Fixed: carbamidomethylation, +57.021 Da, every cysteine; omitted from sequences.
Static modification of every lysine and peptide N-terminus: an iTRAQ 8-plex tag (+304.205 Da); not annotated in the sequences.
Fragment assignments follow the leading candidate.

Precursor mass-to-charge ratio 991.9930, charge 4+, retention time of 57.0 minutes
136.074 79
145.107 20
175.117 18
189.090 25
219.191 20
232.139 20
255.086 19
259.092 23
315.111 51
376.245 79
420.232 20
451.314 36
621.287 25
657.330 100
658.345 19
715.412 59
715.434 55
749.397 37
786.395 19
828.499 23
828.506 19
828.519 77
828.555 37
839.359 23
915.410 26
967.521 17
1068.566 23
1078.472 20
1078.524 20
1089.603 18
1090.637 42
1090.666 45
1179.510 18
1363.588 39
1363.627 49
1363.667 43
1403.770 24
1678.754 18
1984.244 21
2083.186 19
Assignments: 136.074 (Imm-Y); 175.117 (y1); 232.139 (y2); 259.092 (int. EE); 315.111 (int. PGC); 376.245 (b1); 657.330 (y6); 715.434 (b4); 828.519 (b5); 839.359 (y15(2+)); 915.410 (y8); 1078.472 (y9); 1090.637 (b7); 1179.510 (y10); 1363.627 (y12); 1403.770 (b10)
Peptide call: APLEIYVQQGSGYFGLIFPGCPSTYEEPAQEGR (high)
Formula: C173[13C]7H266N43[15N]O55S; Backbone bonds with an ion: 13 of 32; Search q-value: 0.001; Specificity: one end was not made by the enzyme; Order taken from the database: P2-E4, Y6-V7, Q8-G10, S11-F18, P19-C21, P22-S23, P28-E31

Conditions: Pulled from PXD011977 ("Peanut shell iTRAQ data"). The specimen is from Arachis hypogaea. Recorded for this sample: run type: fraction series; material: shell; extract: high-pH reversed-phase peptide fraction; itraq channels: mixed treatment conditions. Digested with trypsin. Acquired on TripleTOF 5600.